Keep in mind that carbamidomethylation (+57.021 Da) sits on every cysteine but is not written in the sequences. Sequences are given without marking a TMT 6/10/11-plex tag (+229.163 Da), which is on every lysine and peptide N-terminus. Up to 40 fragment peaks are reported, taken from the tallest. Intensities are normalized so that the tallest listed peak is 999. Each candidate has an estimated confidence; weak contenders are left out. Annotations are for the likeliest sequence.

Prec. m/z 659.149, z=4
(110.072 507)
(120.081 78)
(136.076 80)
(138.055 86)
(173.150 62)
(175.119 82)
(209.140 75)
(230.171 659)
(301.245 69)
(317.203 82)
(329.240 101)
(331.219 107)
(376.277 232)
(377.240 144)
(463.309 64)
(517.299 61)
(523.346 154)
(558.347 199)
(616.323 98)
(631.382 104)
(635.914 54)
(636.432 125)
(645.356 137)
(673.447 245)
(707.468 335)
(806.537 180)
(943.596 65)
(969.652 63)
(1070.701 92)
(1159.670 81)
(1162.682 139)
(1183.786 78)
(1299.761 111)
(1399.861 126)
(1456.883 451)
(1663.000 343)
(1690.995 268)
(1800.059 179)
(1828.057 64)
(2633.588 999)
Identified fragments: 2633.588 -> precursor, 230.171 -> cleaved tag, 110.072 -> immonium H, 1456.883 -> b10, 1663.000 -> a12, 707.468 -> y4, 1690.995 -> b12, 376.277 -> y1, 806.537 -> y5, 1800.059 -> a13, 523.346 -> y2, 1399.861 -> b9, 636.432 -> y3, 1070.701 -> b6, 317.203 -> b1, 1183.786 -> b7, 120.081 -> immonium F, 943.596 -> y6, 1828.057 -> b13, 969.652 -> b5, 635.914 -> b8^2
Proposed sequence: SPVKVTLSEGPHHVALFK
Probability correct: 99%
Next best: none
Monoisotopic mass: 2632.5673 Da; Explained intensity: 72%

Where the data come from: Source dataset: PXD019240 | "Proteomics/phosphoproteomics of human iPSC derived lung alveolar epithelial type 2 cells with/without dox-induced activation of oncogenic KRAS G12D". Source organism: Homo sapiens. Sample details: strain: iPSC line with NKX2-1 GFP and SFTPC tdTomato reporters; material: iPSC-derived alveolar epithelial type 2 cells; genotype: doxycycline-inducible KRAS G12D in AAVS1; extract: whole proteome; tmt mix: doxycycline vs vehicle. Proteins were digested with trypsin. Instrument: Q Exactive HF-X. Multiply charged fragments may be listed at their singly charged m/z, since the data were charge-deconvoluted.